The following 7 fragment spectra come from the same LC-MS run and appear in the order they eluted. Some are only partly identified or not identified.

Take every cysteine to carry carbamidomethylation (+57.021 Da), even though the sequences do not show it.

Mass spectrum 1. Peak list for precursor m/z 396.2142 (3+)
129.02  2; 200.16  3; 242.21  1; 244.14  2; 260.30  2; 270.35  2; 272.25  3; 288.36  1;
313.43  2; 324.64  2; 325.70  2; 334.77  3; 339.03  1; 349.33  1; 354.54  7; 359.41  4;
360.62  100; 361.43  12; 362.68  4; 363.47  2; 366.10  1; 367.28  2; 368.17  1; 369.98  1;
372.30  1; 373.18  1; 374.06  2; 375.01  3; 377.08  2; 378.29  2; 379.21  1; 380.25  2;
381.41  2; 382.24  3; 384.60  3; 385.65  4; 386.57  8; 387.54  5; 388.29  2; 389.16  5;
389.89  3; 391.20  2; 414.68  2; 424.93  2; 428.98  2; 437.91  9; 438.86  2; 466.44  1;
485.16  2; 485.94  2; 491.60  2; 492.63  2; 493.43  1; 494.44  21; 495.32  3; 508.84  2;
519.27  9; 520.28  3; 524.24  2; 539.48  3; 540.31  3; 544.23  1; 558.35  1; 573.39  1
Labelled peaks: 359.41 y3 +ALR | 519.27 y4 +C | 437.91 y7++ +PEE | 494.44 y8++ +I | 200.16 b2 +AK | 313.43 b3 +I | 539.48 b5 +PE | 520.28 y4 iso1
Plausible peptides:
#1 AKIPEECALR - 0.98
Molecular formula: C50H87N15O16S | Monoisotopic mass: 1185.6176 Da | Explained intensity: 18% | Backbone bonds with an ion: 5 of 9 | Protein match: Putative nucleolar RNA-binding protein (LINJ_07_1140, A4HTC3)

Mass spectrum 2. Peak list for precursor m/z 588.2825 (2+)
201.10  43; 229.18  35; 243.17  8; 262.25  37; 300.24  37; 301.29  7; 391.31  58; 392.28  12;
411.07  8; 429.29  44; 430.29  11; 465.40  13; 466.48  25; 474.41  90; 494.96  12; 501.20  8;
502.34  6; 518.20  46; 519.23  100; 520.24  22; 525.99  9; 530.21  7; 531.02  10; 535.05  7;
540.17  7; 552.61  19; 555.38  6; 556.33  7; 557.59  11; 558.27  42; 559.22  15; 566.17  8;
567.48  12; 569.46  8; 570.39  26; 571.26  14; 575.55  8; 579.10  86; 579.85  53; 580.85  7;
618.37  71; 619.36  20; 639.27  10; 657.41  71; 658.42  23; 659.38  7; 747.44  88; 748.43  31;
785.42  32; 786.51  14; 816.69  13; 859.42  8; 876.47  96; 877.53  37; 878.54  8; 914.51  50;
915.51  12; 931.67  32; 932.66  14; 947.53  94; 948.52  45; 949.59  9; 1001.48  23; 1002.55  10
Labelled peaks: 262.25 y2 +SR | 391.31 y3 +E | 519.23 y4 +Q | 618.37 y5 +V | 747.44 y6 +E | 876.47 y7 +E | 947.53 y8 +A | 474.41 y8++ | 531.02 y9++ +L | 229.18 b2 +DL | 300.24 b3 +A | 429.29 b4 +E | 558.27 b5 +E | 657.41 b6 +V | 785.42 b7 +Q | 914.51 b8 +E | 1001.48 b9 +S | 859.42 y7-NH3 | 465.40 y8-H2O++ | 540.17 b5-H2O | 639.27 b6-H2O | 201.10 a2 | 579.10 precursor-H2O++ | 392.28 y3 iso1 | 430.29 b4 iso1 | 520.24 y4 iso1 | 559.22 b5 iso1 | 619.36 y5 iso1 | 658.42 b6 iso1 | 748.43 y6 iso1 | 786.51 b7 iso1 | 877.53 y7 iso1 | 915.51 b8 iso1 | 948.52 y8 iso1 | 1002.55 b9 iso1
Plausible peptides:
#1 DLAEEVQESR - 0.99
Molecular formula: C47H78N14O21 | Monoisotopic mass: 1174.5466 Da | Explained intensity: 77% | Backbone bonds with an ion: 9 of 9 | Protein match: Mut7-C_RNAse_domain_containing_protein_-_putative (LINF_320012500, A0A6L0XWM7)

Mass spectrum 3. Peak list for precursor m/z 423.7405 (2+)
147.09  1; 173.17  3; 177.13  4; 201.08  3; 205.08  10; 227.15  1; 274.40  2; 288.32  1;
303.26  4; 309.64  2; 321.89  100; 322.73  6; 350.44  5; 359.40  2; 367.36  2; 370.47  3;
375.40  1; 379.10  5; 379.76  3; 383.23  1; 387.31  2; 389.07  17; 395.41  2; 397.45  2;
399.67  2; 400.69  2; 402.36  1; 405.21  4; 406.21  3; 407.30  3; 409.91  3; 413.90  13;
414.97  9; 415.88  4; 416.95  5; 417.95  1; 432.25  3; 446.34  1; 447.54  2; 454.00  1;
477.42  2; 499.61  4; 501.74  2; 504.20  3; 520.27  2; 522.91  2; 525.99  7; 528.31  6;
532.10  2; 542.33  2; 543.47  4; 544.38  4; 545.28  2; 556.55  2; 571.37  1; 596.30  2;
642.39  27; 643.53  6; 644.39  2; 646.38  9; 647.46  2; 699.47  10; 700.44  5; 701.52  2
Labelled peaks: 303.26 y3 +GVK | 432.25 y4 +E | 642.39 y6 +PI | 321.89 y6++ | 699.47 y7 +G | 205.08 b2 +FG | 700.44 b7 | 528.31 y5-NH3 | 177.13 a2 | 643.53 y6 iso1 | 701.52 b7 iso1
Plausible peptides:
#1 FGPIEGVK - 0.90
Molecular formula: C40H63N9O11 | Monoisotopic mass: 845.4647 Da | Explained intensity: 51% | Backbone bonds with an ion: 5 of 7

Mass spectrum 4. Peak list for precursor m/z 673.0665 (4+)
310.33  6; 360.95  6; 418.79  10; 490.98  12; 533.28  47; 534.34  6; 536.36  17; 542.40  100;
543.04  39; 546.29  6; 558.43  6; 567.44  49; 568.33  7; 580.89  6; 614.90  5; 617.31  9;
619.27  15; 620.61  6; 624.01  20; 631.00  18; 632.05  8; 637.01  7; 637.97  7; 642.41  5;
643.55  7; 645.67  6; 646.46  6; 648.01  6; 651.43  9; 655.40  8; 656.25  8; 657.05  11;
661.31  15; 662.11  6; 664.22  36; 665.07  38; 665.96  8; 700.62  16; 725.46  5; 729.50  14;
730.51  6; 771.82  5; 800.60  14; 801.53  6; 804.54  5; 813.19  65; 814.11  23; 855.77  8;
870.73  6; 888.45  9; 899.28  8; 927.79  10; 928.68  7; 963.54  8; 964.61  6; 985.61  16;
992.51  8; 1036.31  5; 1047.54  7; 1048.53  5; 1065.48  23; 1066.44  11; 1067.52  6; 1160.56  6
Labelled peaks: 619.27 y5 | 310.33 y5++ | 490.98 y8++ +PYT | 700.62 y13++ | 813.19 y15++ +PQ | 542.40 y15+++ | 899.28 y17++ +GD | 927.79 y18++ +G | 657.05 y19+++ +D | 418.79 b9++ | 1065.48 b12 +GGD | 533.28 b12++ | 855.77 b19++ | 985.61 b21++ +PY | 963.54 y8-NH3 | 964.61 y8-NH3 iso1 | 1066.44 b12 iso1
Plausible peptides:
#1 GPHSPSSADGGDPQGGFSAPYTPPLHR - 0.90
Molecular formula: C117H169N35O39 | Monoisotopic mass: 2688.2317 Da | Explained intensity: 42% | Backbone bonds with an ion: 8 of 26 | Protein match: Hypothetical_protein_-_conserved (LINF_310012600, A0A6L0XVN2)

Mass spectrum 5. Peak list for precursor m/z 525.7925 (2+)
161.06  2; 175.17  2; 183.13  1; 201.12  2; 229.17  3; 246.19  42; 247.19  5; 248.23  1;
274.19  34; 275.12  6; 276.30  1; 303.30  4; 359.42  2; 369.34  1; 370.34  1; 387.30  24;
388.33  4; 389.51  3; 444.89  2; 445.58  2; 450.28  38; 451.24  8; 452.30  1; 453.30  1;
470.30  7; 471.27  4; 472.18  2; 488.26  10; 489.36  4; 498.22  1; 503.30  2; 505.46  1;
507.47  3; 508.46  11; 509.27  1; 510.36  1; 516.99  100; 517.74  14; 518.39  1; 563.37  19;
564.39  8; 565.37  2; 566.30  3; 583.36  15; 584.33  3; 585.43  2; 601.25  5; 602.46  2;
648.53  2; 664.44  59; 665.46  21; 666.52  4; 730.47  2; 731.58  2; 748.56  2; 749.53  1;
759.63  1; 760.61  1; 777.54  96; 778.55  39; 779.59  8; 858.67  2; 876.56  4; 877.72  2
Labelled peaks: 175.17 y1 +R | 303.30 y2 +Q | 450.28 y3 +F | 563.37 y4 +I | 664.44 y5 +T | 777.54 y6 +L | 274.19 b2 +CI | 387.30 b3 +L | 488.26 b4 +T | 601.25 b5 +I | 876.56 b7 +FQ | 470.30 b4-H2O | 583.36 b5-H2O | 246.19 a2 | 516.99 precursor-H2O++ | 517.74 precursor-NH3++ | 388.33 b3 iso1 | 451.24 y3 iso1 | 489.36 b4 iso1 | 564.39 y4 iso1 | 584.33 b5-H2O iso1 | 665.46 y5 iso1 | 778.55 y6 iso1 | 877.72 b7 iso1
Plausible peptides:
#1 CILTIFQR - 0.99
Molecular formula: C47H79N13O12S | Monoisotopic mass: 1049.5692 Da | Explained intensity: 86% | Backbone bonds with an ion: 6 of 7 | Protein match: Hypothetical_protein_-_conserved (LINF_320019600, A0A6L0XWU9)

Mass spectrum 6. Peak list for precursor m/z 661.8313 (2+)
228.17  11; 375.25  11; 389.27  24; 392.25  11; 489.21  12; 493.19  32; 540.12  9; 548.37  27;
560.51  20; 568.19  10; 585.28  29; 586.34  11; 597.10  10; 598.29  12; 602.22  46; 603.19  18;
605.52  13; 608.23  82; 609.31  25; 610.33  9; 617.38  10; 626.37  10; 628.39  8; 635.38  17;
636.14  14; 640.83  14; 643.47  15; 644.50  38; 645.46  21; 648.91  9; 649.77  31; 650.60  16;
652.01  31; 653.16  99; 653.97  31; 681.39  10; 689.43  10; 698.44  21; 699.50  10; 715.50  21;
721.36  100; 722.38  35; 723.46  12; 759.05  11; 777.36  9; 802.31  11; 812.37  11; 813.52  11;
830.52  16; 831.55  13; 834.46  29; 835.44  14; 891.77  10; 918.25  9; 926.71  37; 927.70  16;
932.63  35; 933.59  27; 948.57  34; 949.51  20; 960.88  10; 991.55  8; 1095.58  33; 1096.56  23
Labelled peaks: 392.25 y3 +CGR | 493.19 y4 +T | 608.23 y5 +D | 721.36 y6 +L | 834.46 y7 +L | 948.57 y8 +N | 1095.58 y9 +F | 548.37 y9++ | 605.52 y10++ +N | 228.17 b2 +LN | 375.25 b3 +F | 489.21 b4 +N | 602.22 b5 +L | 715.50 b6 +L | 830.52 b7 +D | 585.28 b5-NH3 | 698.44 b6-NH3 | 812.37 b7-H2O | 653.16 precursor-H2O++ | 586.34 b5-NH3 iso1 | 603.19 b5 iso1 | 609.31 y5 iso1 | 699.50 b6-NH3 iso1 | 722.38 y6 iso1 | 835.44 y7 iso1 | 949.51 y8 iso1 | 1096.56 y9 iso1
Plausible peptides:
#1 LNFNLLDTCGR - 0.99
Molecular formula: C56H91N17O18S | Monoisotopic mass: 1321.6449 Da | Explained intensity: 57% | Backbone bonds with an ion: 8 of 10 | Protein match: Ankyrin_repeats_(Many_copies)/Ankyrin_repeats_(3_ copies)/Ankyrin_repeat_-_putative (LINF_050011500, A0A6L0WLY3)

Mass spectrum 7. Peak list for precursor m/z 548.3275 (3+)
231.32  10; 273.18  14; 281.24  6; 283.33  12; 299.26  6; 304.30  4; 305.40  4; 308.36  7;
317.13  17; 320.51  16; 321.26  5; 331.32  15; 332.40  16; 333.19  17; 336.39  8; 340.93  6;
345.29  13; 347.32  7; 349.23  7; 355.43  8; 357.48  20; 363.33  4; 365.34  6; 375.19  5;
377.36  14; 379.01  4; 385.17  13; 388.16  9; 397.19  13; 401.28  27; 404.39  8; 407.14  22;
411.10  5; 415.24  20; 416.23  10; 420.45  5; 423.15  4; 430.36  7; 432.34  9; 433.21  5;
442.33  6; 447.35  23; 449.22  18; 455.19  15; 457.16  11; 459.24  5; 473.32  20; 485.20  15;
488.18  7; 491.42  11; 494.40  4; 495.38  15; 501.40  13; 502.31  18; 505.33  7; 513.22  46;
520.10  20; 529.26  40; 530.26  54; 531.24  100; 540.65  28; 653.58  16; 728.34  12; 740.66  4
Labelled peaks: none made
Plausible peptides: unidentified

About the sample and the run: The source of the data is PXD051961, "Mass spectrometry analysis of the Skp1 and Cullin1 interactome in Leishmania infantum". The sample material stems from Leishmania infantum. The sample: material: promastigote cells; genotype: 3xmyc-mCherry::SKP1 tagged; treatment: anti-myc pull-down, bait SKP1; extract: anti-myc immunoprecipitate, on-bead tryptic digest. Protease used: trypsin. Mass spectrometer LTQ Orbitrap Velos, fragmentation CID. Fragment m/z values are accurate only to about 0.5.